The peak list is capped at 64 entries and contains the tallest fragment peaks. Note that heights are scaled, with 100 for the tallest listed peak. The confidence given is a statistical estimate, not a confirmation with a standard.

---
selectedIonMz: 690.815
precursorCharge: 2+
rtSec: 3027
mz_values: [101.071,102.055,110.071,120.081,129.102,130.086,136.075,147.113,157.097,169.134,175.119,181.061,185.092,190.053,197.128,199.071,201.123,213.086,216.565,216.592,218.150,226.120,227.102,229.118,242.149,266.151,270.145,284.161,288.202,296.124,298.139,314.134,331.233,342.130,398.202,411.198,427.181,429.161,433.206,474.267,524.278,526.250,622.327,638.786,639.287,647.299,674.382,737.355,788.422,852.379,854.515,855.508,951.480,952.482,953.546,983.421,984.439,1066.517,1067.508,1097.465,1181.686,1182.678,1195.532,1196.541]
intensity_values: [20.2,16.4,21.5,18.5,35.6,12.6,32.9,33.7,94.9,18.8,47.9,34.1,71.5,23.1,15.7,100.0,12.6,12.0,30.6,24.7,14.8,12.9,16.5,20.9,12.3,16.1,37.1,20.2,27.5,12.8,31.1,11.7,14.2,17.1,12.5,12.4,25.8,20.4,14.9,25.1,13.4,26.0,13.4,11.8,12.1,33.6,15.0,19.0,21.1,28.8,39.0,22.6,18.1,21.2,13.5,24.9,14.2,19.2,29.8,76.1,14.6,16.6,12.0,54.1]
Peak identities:
175.119 y1 +R
288.202 y2 +L
622.327 y5 +NYG
737.355 y6 +D
852.379 y7 +D
983.421 y8 +M
1097.465 y9 +N
1196.541 y10 +V
647.299 y11^2 +P
185.092 b2 +SP
284.161 b3 +V
398.202 b4 +N
638.786 y11-NH3^2
266.151 b3-H2O
157.097 a2
136.075 immonium Y
639.287 y11-NH3^2 13C
Hits:
  SPVNMDDNYGLR	near certain
Modified residues: none | Formula: C57H89N17O21S | Monoisotopic mass: 1379.6140 Da | Bond coverage: 9 of 11 | Neutral mass: 1379.615 Da | Order taken from the database: N8-G10

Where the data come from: The proteins had been digested by trypsin. Measured on Q Exactive HF-X (HCD).